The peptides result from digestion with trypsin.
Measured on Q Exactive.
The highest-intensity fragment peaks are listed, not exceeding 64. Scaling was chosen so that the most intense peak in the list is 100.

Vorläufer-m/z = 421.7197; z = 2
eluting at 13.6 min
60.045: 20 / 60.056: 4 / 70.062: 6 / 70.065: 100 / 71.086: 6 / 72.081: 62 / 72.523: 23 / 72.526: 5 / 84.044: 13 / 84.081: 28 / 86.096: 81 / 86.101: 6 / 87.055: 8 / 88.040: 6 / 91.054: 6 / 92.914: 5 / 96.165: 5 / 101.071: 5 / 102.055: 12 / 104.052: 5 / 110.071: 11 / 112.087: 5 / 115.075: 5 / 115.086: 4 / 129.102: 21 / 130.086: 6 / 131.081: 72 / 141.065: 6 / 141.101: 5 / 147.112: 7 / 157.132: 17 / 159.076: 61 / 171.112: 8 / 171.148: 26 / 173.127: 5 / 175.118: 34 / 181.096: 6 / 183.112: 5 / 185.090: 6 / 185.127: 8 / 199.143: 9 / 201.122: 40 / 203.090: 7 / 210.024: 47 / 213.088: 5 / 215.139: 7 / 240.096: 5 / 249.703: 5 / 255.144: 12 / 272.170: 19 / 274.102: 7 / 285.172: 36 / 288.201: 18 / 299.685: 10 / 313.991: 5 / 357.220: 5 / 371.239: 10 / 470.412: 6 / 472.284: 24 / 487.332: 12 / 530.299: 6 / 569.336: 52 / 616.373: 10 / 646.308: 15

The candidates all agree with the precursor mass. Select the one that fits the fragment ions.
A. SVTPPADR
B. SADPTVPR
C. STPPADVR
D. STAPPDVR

Candidate B, SADPTVPR. Matched ions (b and y): 1 for A, 8 for B, 1 for C and 1 for D.

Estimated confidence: 99%
Peak identities: y1 175.118, y2 272.170, y3 371.239, y4 472.284, y5 569.336, y5²⁺ 285.172, b2 159.076, b3 274.102, y2-NH3 255.144, b2-H2O 141.065, a1 60.045, a2 131.081, TV-CO internal 173.127, TV-H2O internal 183.112, TV internal 201.122, P immonium 70.065, V immonium 72.081, D immonium 88.040, R-NH3 immonium 112.087